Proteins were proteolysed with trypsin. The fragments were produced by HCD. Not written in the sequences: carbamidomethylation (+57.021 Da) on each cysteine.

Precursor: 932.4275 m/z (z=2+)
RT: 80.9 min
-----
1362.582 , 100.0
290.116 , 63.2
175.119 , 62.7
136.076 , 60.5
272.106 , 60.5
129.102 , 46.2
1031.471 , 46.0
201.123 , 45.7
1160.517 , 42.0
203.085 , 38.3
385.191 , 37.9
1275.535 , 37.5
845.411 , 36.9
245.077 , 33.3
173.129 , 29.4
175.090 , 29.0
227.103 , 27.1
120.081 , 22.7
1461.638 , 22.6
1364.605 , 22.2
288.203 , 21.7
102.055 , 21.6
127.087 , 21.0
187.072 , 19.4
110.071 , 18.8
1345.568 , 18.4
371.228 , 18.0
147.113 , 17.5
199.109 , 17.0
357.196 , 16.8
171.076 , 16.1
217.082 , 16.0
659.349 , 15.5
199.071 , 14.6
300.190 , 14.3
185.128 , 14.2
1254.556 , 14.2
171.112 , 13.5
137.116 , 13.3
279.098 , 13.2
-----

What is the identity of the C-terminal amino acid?
That is arginine (R).

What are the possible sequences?
AMSLVSN[+0.9840]EGEGEQNEIR (0.99)

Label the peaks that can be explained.
- y12, 1362.582
- b3, 290.116
- y1, 175.119
- b3-H2O, 272.106
- y9, 1031.471
- int. SL, 201.123
- y10, 1160.517
- b2, 203.085
- b4-H2O, 385.191
- y11, 1275.535
- y7, 845.411
- int. N[+0.9840]E, 245.077
- int. SL-CO, 173.129
- a2, 175.090
- y13, 1461.638
- y2, 288.203
- imm. E, 102.055
- int. EG, 187.072
- int. N[+0.9840]E-CO, 217.082
- y5, 659.349
- int. SLV, 300.190

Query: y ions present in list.
y1, y2, y5, y7, y9, y10, y11, y12 and y13.